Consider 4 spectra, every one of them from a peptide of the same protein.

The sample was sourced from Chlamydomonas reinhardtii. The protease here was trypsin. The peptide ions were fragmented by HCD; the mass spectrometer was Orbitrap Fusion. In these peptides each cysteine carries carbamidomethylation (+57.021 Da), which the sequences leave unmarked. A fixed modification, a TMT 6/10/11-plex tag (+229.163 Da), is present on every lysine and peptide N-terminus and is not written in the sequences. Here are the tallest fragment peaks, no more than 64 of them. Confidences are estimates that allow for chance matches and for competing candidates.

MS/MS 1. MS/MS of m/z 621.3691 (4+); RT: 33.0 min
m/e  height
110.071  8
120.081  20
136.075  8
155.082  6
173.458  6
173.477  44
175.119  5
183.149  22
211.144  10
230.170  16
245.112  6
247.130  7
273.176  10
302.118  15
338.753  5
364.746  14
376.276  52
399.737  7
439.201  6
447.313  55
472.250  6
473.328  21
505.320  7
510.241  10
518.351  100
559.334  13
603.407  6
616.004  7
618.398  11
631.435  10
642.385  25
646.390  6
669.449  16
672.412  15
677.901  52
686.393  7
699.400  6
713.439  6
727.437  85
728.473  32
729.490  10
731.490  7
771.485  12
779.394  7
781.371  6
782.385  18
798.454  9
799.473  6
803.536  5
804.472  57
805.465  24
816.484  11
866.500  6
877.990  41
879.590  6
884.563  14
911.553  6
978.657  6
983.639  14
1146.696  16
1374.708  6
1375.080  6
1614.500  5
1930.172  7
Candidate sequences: {"VLTEVIVYHAVPGM(+15.99)PLAAK": "99%"}
Peak assignments:
110.071	imm H
136.075	imm Y
155.082	PG internal
183.149	PL-CO internal
211.144	PL internal
230.170	tag ion
302.118	PGM(+15.99) internal
364.746	y5++
376.276	y1
447.313	y2
518.351	y3
631.435	y4
642.385	b9++
672.412	b4
677.901	b10++
727.437	b11++
771.485	b5
804.472	b13++
877.990	b14++
884.563	b6
983.639	b7
1146.696	b8

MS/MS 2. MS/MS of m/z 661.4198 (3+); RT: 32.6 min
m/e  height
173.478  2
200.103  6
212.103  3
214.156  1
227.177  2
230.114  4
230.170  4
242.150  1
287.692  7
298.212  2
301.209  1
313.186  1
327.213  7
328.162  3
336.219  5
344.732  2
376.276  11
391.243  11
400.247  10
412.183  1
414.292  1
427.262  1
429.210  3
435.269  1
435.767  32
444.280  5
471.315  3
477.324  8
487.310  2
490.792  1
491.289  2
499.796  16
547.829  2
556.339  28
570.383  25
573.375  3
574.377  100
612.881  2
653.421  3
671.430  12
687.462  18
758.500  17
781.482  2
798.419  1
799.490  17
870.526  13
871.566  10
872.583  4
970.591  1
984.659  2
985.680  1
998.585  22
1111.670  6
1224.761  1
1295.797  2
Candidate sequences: {"ALGVTQAQLLALPTK": "99%"}
Peak assignments:
200.103	QA internal
212.103	TQ-H2O internal
214.156	QL-CO internal
227.177	LL internal
230.114	TQ internal
230.170	tag ion
242.150	QL internal
287.692	y3++
298.212	LLA internal
301.209	b1
313.186	AQL internal
328.162	QAQ internal
376.276	y1
414.292	b2
429.210	TQAQ internal
471.315	b3
477.324	y2
570.383	b4
574.377	y3
653.421	b5-H2O
671.430	b5
687.462	y4
758.500	y5
781.482	b6-H2O
799.490	b6
870.526	b7
970.591	a8
984.659	y7
998.585	b8
1111.670	b9
1224.761	b10
1295.797	b11

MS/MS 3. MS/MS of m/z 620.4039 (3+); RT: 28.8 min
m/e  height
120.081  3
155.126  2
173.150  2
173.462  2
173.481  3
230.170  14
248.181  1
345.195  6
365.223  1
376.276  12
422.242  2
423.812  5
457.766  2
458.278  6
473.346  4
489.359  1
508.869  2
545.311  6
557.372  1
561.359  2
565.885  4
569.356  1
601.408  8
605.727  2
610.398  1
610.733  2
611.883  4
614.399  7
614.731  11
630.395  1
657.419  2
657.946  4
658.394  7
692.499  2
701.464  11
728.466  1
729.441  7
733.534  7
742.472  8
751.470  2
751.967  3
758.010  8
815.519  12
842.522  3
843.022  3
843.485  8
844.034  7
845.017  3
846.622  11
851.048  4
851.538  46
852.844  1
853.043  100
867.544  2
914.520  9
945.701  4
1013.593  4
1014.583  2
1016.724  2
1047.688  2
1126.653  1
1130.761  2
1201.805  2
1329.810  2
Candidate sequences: {"DLSIANAVLKK": "99%"}
Peak assignments:
230.170	tag ion
345.195	b1
376.276	y1
423.812	y3++
458.278	b2
473.346	y4++
508.869	y5++
545.311	b3
557.372	y6-NH3++
565.885	y6++
601.408	y7++
614.399	precursor-H2O+++
614.731	precursor-NH3+++
657.946	y8++
658.394	b4
701.464	y9++
729.441	b5
733.534	y2
742.472	b10++
758.010	y10++
843.485	b6
846.622	y3
914.520	b7
945.701	y4
1013.593	b8
1016.724	y5
1126.653	b9
1130.761	y6
1201.805	y7

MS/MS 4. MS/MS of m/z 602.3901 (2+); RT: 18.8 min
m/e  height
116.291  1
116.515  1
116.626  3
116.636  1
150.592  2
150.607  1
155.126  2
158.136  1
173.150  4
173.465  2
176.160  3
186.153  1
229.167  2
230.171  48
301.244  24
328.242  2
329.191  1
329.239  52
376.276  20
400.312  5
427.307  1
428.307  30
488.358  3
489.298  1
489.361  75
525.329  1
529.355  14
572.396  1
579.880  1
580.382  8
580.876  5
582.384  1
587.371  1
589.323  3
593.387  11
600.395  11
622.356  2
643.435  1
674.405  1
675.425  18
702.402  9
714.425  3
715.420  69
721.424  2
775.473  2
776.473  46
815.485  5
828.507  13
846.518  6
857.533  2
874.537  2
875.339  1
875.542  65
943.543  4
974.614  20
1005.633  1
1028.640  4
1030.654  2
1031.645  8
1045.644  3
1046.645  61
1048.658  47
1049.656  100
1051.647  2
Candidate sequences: {"VVTADLK": "99%"}
Peak assignments:
230.171	tag ion
301.244	a1
329.239	b1
376.276	y1
400.312	a2
428.307	b2
489.361	y2
529.355	b3
572.396	a4
582.384	b4-H2O
593.387	precursor-H2O++
600.395	b4
675.425	y4
715.420	b5
776.473	y5
828.507	b6
857.533	y6-H2O
875.542	y6

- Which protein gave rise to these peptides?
  FAS1 domain-containing protein (CHLRE_06g278170v5, A0A2K3DP33).

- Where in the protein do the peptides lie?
  DLSIANAVLKK (65-75), ALGVTQAQLLALPTK (104-118), VLTEVIVYHAVPGMPLAAK (119-137), VVTADLK (174-180).

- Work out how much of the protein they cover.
  Coverage: 52 of 1299 residues, 4%.